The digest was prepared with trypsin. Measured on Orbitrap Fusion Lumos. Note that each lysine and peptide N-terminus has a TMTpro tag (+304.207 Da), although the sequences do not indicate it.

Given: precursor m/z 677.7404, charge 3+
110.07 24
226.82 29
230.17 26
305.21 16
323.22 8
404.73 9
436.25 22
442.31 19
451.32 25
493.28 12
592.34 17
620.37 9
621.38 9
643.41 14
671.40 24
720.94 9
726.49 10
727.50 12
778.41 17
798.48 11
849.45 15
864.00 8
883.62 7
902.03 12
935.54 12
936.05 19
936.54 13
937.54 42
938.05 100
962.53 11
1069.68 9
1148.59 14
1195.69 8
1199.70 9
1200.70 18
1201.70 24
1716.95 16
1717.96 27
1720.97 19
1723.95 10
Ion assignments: 451.32: y1; 436.25: b1; 442.31: y2++; 778.41: b5; 592.34: b3; 305.21: tag ion; 849.45: b6; 1148.59: b9; 493.28: b2; 798.48: y10++; 962.53: b7; 1069.68: y4; 883.62: y2
Candidate sequences:
- MGVGEAIADKK	confident
Mods: only the fixed ones
Calculated monoisotopic mass: 2030.2016 Da
Mass error: -1.1 ppm
Bonds covered: 8 of 10
Measured neutral mass: 2030.199 Da
Termini: one end was not made by the enzyme
Stretches of unproven order: G4-E5, A8-D9